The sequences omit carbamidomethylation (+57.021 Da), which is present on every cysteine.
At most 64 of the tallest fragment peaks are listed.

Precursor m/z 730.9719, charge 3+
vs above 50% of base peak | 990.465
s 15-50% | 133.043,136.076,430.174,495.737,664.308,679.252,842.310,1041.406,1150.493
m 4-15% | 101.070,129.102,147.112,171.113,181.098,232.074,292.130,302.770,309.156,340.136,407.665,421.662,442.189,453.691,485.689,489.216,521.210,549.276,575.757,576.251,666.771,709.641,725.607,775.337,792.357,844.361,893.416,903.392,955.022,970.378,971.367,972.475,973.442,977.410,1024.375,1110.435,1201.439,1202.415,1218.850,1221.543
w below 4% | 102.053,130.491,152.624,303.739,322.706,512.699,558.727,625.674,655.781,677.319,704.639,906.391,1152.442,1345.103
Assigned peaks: 147.112 is y1 | 549.276 is y4 | 664.308 is y5 | 792.357 is y6 | 893.416 is y7 | 990.465 is y8 | 495.737 is y8++ | 1150.493 is y9 | 575.757 is y9++ | 1221.543 is y10 | 679.252 is b5 | 340.136 is b5++ | 842.310 is b6 | 421.662 is b6++ | 970.378 is b7 | 485.689 is b7++ | 1041.406 is b8 | 521.210 is b8++ | 1201.439 is b9 | 129.102 is y1-H2O | 775.337 is y6-NH3 | 972.475 is y8-H2O | 973.442 is y8-NH3 | 977.410 is b8-CH4SO | 1024.375 is b8-NH3 | 512.699 is b8-NH3++ | 709.641 is precursor-CH4SO+++ | 232.074 is internal-AC | 292.130 is internal-YQ | 430.174 is internal-ACPT | 442.189 is internal-PTQD | 101.070 is immonium Q | 102.053 is immonium E | 133.043 is immonium C(cam) | 136.076 is immonium Y
Peptide call: KENCM(+15.99)YQACPTQDCNKK
Estimated confidence: 0.99
PTMs: oxidation on M5; Calculated monoisotopic mass: 2189.8962 Da; Precursor error: -1.1 ppm; Explained intensity: 79%; Protein match: Replication protein A 70 kDa DNA-binding subunit (RPA1, P27694); Precursor neutral mass: 2189.894 Da

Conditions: The sample derives from Homo sapiens. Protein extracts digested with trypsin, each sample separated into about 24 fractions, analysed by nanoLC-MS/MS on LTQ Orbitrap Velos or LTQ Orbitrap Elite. For digestion, trypsin was used. Precursors were fragmented using HCD.